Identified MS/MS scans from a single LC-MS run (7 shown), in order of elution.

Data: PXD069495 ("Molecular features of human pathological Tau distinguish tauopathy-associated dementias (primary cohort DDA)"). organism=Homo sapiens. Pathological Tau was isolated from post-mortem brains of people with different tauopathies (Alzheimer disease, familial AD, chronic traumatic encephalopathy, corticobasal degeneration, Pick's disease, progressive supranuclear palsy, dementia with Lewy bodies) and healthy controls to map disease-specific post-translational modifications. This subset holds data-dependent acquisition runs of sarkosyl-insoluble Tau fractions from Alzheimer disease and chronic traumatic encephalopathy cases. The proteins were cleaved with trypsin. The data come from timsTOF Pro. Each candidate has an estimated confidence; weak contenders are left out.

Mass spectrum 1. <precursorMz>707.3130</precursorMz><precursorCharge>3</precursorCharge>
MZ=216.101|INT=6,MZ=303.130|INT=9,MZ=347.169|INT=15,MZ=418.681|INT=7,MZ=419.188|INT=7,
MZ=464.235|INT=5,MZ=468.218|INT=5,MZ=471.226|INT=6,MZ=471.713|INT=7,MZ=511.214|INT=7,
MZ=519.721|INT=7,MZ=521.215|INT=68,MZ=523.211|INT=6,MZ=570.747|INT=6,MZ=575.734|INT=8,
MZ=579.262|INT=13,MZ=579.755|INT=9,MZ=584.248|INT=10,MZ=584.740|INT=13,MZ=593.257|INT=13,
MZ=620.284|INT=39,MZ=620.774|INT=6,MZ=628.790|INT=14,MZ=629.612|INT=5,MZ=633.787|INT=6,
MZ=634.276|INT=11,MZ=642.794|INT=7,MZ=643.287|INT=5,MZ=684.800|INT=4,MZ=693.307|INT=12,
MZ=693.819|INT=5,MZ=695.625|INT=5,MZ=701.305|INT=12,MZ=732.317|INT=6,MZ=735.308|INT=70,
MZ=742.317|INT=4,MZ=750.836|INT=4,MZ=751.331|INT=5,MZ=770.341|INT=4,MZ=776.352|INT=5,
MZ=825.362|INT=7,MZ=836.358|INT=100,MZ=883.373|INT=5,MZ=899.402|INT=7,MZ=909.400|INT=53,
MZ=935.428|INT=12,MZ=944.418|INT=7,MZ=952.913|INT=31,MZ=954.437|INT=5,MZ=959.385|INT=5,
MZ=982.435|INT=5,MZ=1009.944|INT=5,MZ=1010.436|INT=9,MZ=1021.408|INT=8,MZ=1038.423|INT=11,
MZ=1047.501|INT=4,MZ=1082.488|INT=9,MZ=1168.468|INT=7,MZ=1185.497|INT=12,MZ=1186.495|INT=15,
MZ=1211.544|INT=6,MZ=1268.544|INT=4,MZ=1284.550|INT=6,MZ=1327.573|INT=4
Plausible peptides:
* TNSPAWHDEFVTDVC[+71.0371]N[+0.9840]GR: fairly confident, 90%
Source protein: Protein kinase C epsilon type (PRKCE, Q02156)
Location: 60-77
Neutral mass: 2118.917 Da
Labelled peaks:
216.101: b2
303.130: b3
347.169: y3
418.681: y7(2+)
468.218: y8(2+)
471.226: b5
511.214: b9-NH3(2+)
519.721: b9(2+)
521.215: y4
584.248: b10-H2O(2+)
584.740: b10-NH3(2+)
593.257: b10(2+)
620.284: y5
633.787: b11-H2O(2+)
634.276: b11-NH3(2+)
642.794: b11(2+)
684.800: b12-NH3(2+)
693.307: b12(2+)
701.305: parent-H2O(3+)
732.317: y12(2+)
735.308: y6
742.317: b13-NH3(2+)
750.836: b13(2+)
751.331: b13(2+) M+1
776.352: b7-H2O
825.362: y13(2+)
836.358: y7
909.400: b8
935.428: y8
944.418: y16-NH3(2+)
952.913: y16(2+)
1009.944: y17(2+)
1010.436: a9
1021.408: b9-NH3
1038.423: b9
1082.488: y9
1168.468: b10-NH3
1185.497: b10
1186.495: b10 M+1
1211.544: y10
1284.550: b11

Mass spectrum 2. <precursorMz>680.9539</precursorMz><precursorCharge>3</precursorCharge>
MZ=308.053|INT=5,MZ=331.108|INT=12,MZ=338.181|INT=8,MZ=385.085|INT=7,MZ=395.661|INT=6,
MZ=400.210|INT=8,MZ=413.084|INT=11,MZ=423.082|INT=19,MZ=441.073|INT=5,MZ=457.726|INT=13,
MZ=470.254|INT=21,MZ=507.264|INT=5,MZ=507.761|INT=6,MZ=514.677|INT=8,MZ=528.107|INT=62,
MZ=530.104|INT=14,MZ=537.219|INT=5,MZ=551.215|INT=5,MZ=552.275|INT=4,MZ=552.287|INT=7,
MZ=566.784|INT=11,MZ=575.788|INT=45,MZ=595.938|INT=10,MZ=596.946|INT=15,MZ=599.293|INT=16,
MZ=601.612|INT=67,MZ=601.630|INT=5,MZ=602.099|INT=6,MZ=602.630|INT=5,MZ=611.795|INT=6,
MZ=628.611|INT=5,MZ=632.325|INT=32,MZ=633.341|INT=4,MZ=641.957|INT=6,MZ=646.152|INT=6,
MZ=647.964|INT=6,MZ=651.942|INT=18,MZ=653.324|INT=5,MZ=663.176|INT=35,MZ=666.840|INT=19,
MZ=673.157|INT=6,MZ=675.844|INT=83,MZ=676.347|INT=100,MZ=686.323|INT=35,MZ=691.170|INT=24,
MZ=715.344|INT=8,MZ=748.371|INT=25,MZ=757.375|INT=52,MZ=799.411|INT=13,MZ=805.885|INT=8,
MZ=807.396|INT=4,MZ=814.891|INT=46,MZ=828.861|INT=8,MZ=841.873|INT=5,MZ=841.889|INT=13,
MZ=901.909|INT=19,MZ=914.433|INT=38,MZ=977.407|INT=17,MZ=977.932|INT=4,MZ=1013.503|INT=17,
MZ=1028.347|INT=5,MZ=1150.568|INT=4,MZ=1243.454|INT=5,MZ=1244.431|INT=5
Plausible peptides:
* SC[+47.9847]C[+71.0371]DYSLHVDISEWHK: fairly confident, 90%
Source protein: Dihydropyrimidinase-related protein 2 (DPYSL2, Q16555)
Location: 131-146
Neutral mass: 2039.840 Da
Labelled peaks:
338.181: internal-SLH
385.085: a3
400.210: y6(2+)
413.084: b3
441.073: internal-C[+47.9847]C[+71.0371]D
457.726: y7(2+)
470.254: y3
507.264: y8(2+)
507.761: y8(2+) M+1
514.677: b8(2+)
528.107: b4
566.784: y9-H2O(2+)
575.788: y9(2+)
599.293: y4
601.612: y14(3+)
632.325: y10(2+)
651.942: y15(3+)
663.176: a5
666.840: y11-H2O(2+)
673.157: b5-H2O
675.844: y11(2+)
676.347: y11(2+) M+1
686.323: y5
691.170: b5
748.371: y12-H2O(2+)
757.375: y12(2+)
799.411: y6
805.885: y13-H2O(2+)
814.891: y13(2+)
901.909: y14(2+)
914.433: y7
977.407: y15(2+)
1013.503: y8
1028.347: b8
1150.568: y9

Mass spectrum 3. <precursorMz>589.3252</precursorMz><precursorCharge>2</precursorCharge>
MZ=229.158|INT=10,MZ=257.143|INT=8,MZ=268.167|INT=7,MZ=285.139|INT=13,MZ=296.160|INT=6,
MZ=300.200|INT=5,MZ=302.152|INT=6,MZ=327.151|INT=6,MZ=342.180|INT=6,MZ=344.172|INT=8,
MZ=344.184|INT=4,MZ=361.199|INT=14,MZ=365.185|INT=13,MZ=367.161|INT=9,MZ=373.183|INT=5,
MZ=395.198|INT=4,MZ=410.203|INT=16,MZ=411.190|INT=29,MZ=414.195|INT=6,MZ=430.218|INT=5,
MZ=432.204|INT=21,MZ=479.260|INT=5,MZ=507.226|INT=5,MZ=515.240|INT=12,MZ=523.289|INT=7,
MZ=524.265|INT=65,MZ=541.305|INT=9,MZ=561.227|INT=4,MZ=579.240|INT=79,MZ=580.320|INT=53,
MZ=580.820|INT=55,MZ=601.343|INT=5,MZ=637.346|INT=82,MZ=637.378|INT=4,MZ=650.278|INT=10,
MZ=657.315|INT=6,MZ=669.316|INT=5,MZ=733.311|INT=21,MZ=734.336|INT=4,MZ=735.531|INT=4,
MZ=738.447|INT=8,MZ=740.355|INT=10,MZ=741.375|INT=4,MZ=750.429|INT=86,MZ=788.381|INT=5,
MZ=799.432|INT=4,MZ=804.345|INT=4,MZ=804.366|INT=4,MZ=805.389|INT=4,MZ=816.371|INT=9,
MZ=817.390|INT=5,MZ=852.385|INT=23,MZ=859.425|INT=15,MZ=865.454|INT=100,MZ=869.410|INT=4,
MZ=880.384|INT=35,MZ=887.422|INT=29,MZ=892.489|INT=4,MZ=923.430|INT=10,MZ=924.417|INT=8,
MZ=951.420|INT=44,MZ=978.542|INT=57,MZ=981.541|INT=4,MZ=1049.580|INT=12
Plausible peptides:
* QAIDLLYWR: confident, 99%
Source protein: Isoform RTN1-C of Reticulon-1 (RTN1, Q16799-3)
Location: 20-28
Neutral mass: 1176.636 Da
Labelled peaks:
296.160: b3-NH3
344.172: y2-NH3
361.199: y2
410.203: b4-H2O
411.190: b4-NH3
523.289: b5-H2O
524.265: y3
541.305: b5
580.320: parent-H2O(2+)
580.820: parent-H2O(2+) M+1
637.346: y4
750.429: y5
799.432: b7-H2O
865.454: y6
978.542: y7
1049.580: y8

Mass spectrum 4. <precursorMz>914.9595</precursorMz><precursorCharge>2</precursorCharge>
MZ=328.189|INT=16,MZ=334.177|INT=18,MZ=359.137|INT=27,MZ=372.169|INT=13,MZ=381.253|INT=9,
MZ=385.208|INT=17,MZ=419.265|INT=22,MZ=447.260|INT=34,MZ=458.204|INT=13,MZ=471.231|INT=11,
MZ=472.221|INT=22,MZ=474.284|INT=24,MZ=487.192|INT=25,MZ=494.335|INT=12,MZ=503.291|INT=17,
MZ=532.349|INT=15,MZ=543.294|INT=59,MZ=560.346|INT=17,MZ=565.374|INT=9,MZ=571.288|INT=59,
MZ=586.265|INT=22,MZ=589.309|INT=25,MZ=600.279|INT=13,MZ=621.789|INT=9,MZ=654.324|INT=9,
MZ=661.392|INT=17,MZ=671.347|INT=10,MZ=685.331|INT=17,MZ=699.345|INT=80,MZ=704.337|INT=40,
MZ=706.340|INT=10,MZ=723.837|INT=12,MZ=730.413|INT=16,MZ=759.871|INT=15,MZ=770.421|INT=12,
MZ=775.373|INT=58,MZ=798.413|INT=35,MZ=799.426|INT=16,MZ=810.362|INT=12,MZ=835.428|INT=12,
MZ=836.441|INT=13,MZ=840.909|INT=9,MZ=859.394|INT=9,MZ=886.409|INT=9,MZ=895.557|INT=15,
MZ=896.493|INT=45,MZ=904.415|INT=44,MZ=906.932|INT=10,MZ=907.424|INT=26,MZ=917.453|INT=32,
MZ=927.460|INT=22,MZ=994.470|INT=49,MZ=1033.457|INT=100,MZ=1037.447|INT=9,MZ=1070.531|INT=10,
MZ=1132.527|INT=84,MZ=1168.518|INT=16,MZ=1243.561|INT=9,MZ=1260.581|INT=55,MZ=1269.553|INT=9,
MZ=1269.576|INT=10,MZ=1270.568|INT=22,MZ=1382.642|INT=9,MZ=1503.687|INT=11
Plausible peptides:
* LGYILTC[+71.0371]PS[+79.9663]NLGTGLR: fairly confident, 95%
Neutral mass: 1827.904 Da
Labelled peaks:
334.177: b3
419.265: a4
447.260: b4
503.291: y5
532.349: a5
560.346: b5
661.392: b6
730.413: y7
799.426: y8-H3PO4
835.428: b7
896.493: y9-H3PO4
994.470: y9
1070.531: y10-H3PO4
1168.518: y10
1269.576: y11
1382.642: y12

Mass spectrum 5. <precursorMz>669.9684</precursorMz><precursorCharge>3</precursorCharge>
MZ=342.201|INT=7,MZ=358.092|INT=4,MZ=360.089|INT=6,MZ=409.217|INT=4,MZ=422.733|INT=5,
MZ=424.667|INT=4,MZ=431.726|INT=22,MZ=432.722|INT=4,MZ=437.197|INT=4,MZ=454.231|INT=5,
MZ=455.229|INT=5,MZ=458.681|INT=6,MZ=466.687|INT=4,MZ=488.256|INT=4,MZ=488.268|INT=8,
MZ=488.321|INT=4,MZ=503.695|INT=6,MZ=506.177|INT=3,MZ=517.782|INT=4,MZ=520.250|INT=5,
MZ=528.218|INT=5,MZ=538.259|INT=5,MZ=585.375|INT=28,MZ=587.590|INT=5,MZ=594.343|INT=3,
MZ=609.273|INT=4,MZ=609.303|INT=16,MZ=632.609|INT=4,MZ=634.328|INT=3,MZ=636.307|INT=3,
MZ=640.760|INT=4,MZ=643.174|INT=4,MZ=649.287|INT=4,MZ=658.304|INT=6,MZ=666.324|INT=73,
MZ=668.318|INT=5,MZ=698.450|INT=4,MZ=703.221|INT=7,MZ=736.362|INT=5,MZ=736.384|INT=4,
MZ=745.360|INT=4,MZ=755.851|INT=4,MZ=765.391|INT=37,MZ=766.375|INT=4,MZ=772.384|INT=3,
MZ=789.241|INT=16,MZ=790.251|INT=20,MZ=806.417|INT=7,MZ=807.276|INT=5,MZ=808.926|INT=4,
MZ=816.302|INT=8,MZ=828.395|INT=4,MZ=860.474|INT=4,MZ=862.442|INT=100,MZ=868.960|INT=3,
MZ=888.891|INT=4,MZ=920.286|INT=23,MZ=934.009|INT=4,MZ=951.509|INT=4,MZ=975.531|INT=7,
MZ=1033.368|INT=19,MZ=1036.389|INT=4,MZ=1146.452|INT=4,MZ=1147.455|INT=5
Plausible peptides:
* LAM[+15.9949]QEFMILPVGAESFR, carrying an iron(III) ion in place of three protons (+52.911 Da) at an undetermined site: fairly confident, 85%
* LAMQEFM[+15.9949]ILPVGAESFR with an iron(III) ion in place of three protons (+52.911 Da); the site is not settled: doubtful, 5%
The doubt is over which residue is modified.
Source protein: Gamma-enolase (ENO2, P09104)
Location: 163-179
Neutral mass: 2006.883 Da
Labelled peaks (best match):
409.217: y3
431.726: y8(2+)
454.231: internal-PVGAE
488.268: y9(2+)
520.250: y4-H2O
538.259: y4
609.303: y5
649.287: y6-NH3
666.324: y6
765.391: y7
789.241: b6
862.442: y8
920.286: b7
975.531: y9
1033.368: b8
1146.452: b9
1147.455: b9 M+1

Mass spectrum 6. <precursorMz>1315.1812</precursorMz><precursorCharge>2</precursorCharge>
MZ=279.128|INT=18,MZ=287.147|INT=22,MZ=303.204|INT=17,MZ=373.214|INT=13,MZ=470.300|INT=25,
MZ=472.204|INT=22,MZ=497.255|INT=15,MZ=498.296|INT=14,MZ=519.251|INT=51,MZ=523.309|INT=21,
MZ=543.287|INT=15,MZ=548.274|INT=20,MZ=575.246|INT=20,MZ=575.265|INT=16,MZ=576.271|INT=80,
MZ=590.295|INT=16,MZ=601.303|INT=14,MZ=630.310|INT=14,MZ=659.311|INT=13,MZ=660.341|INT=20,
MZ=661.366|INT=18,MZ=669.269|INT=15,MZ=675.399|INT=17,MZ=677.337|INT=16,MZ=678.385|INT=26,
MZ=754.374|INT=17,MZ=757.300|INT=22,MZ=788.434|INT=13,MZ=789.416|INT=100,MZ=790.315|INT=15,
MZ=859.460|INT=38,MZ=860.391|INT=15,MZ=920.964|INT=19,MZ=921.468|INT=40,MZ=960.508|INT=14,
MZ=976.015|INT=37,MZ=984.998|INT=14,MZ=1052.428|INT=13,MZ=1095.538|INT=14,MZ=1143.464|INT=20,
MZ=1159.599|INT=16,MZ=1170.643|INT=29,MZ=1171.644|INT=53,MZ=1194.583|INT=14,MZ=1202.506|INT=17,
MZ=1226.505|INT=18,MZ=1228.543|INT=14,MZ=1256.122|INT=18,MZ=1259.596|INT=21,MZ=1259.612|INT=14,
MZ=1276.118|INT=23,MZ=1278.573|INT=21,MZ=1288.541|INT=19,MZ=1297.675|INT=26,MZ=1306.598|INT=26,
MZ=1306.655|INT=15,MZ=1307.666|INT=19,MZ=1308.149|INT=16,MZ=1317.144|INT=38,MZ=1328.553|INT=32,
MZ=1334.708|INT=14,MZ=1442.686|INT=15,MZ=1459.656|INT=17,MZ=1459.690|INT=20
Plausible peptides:
* VDLGIYQPGGSGDSIPITALVGGEGTR: fairly confident, 90%
Source protein: Misshapen-like kinase 1 (MINK1, Q8N4C8)
Location: 955-981
Neutral mass: 2628.348 Da
Labelled peaks:
498.296: b5
519.251: y5
576.271: y6
661.366: b6
788.434: y8
789.416: b7
859.460: y9
920.964: y20(2+)
921.468: y20(2+) M+1
960.508: y10
976.015: y21-H2O(2+)
984.998: y21(2+)
1170.643: y12
1259.596: b13
1306.655: parent-NH3(2+)
1442.686: b15-NH3
1459.690: b15

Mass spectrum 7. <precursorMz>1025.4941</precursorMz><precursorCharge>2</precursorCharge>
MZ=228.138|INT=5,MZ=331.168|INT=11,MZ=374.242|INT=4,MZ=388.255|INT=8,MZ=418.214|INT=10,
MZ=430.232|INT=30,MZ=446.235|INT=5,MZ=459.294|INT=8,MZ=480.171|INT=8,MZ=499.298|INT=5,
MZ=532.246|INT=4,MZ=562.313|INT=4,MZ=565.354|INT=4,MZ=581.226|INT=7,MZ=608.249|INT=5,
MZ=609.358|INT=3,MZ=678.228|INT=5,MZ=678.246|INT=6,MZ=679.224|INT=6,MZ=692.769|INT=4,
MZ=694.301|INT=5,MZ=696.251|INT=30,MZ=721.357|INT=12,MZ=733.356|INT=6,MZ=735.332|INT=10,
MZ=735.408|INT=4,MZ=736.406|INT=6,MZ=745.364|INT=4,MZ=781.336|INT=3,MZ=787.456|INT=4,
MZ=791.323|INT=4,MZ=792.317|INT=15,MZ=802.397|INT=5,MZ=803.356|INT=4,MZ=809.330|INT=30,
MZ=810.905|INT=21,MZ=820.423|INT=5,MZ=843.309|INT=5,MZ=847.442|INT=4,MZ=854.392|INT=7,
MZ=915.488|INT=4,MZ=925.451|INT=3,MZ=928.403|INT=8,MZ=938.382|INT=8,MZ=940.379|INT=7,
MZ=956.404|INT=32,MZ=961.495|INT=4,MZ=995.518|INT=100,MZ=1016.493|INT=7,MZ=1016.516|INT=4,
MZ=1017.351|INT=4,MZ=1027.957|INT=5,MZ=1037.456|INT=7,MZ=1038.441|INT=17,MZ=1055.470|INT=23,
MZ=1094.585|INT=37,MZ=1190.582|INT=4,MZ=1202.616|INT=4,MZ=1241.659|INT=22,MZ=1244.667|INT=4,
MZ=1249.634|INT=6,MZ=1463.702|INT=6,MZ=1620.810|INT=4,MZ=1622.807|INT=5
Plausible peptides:
* SNYDTDLFVPYFEAIQK: confident, 99%
Source protein: Alanine--tRNA ligase, cytoplasmic (AARS1, P49588)
Location: 256-272
Neutral mass: 2048.974 Da
Labelled peaks:
388.255: y3
459.294: y4
480.171: b4
581.226: b5
678.228: b6-H2O
679.224: b6-NH3
696.251: b6
721.357: internal-PYFEAI
735.408: y6
781.336: a7
791.323: b7-H2O
792.317: b7-NH3
809.330: b7
928.403: a8
938.382: b8-H2O
956.404: b8
995.518: y8
1016.493: parent-H2O(2+)
1037.456: b9-H2O
1038.441: b9-NH3
1055.470: b9
1094.585: y9
1241.659: y10